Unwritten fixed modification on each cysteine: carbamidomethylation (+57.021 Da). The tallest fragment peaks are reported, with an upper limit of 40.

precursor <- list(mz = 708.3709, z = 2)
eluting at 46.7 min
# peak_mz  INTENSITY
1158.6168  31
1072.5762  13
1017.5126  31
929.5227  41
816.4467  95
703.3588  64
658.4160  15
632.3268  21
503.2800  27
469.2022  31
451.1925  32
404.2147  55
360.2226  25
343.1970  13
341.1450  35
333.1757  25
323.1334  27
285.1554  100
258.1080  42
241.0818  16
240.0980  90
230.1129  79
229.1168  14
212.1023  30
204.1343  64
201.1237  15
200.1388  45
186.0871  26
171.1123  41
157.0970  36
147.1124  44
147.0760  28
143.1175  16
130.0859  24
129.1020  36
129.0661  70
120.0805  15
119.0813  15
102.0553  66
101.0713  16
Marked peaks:
ion	m/z
immonium Q	101.0713
a1	102.0553
y1-H2O	129.1020
y1-NH3	130.0859
int(VA-CO)	143.1175
y1	147.1124
int(VA)	171.1123
int(EV-CO)	201.1237
y2	204.1343
int(EV)	229.1168
a2	230.1129
b2-H2O	240.0980
b2-NH3	241.0818
b2	258.1080
y3	333.1757
b3-H2O	341.1450
int(TQI)	343.1970
y4	404.2147
b4-H2O	469.2022
y5	503.2800
y6	632.3268
y7	703.3588
y8	816.4467
y9	929.5227
y11	1158.6168
Candidates, best first:
1. EQTQILAEVAEGK, very high, 99%
Formula: C60H102N16O23; Calculated monoisotopic mass: 1414.7304 Da; Share of listed intensity explained: 66%; Cleavages seen: 10 of 12; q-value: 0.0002; From protein: Transcription-repair-coupling factor (mfd, P30958); Observed mass: 1414.727 Da; Order not shown by the fragments: E1-Q2, T3-Q4

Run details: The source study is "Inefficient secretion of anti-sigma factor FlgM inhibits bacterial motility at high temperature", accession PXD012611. Origin (species): Escherichia coli. Sample details: run type: fraction series; material: cells; pool: peptides of all growth temperatures (37°C and 42°C); extract: high pH reversed-phase peptide fraction. Digestion was done with trypsin. Instrument used: Q Exactive.